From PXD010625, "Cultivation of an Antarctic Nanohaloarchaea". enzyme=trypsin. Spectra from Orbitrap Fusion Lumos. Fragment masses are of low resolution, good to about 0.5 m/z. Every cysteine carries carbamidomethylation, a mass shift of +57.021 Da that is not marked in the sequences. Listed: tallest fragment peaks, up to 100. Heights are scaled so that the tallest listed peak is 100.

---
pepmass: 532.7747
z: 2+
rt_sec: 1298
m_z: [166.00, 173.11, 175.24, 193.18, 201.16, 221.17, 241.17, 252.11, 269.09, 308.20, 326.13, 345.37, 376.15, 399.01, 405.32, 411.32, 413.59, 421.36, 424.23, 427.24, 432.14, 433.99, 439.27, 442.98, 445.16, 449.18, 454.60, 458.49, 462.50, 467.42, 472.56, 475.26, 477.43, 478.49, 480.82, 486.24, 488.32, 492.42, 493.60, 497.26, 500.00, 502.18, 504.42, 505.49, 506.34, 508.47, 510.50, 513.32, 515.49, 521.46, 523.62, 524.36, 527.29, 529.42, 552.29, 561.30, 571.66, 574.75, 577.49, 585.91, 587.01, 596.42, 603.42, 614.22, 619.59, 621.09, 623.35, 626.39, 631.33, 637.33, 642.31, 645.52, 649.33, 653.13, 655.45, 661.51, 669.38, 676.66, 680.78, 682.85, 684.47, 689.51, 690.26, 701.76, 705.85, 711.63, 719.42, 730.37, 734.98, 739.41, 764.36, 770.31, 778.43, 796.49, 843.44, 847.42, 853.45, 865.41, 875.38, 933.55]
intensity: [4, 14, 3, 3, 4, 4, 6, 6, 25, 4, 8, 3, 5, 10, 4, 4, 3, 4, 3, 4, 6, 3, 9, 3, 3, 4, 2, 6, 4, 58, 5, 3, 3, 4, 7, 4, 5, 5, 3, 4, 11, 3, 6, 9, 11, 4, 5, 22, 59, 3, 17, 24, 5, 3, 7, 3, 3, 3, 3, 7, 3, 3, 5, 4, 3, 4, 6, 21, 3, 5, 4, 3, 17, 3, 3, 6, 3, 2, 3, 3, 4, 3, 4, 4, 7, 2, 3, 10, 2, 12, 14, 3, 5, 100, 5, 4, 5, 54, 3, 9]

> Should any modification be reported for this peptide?
No.

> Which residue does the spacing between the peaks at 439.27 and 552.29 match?
Difference 113.02, in line with leucine or isoleucine (L/I) (residue mass 113.08).

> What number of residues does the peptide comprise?
A total of 10 residues.

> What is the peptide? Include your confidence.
{"MHGLLHSGGR": 0.99}

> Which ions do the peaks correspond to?
175.24 (y1), 241.17 (a2), 269.09 (b2), 308.20 (b3-H2O), 326.13 (b3), 376.15 (y4), 399.01 (y8^2), 439.27 (b4), 467.42 (y9^2), 513.32 (y5), 523.62 (prec-H2O^2), 552.29 (b5), 626.39 (y6), 739.41 (y7), 778.43 (y8-H2O), 796.49 (y8), 933.55 (y9)

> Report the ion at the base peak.
m/z 796.49 is identified as y8, representing the last 8 residues (GLLHSGGR), charge 1+.

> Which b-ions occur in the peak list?
b2, b3, b4 and b5.